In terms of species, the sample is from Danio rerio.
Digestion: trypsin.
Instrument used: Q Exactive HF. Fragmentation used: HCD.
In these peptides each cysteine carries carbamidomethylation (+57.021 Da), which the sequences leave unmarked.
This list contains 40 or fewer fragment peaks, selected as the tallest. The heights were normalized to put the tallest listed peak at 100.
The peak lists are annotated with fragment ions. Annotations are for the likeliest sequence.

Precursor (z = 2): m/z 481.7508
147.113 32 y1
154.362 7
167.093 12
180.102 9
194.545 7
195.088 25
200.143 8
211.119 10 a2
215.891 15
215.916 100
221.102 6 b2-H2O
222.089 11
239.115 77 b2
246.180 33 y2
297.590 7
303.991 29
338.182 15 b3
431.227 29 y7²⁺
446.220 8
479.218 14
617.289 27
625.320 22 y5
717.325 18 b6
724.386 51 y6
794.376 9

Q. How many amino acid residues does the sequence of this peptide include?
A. The peptide is 8 residues long.

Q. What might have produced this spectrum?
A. THVSYEVK (confident)

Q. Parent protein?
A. Trifunctional enzyme subunit alpha, mitochondrial (hadhab, A3KMH5), residues 39 to 46 (not unique: other genes encoding it, 1).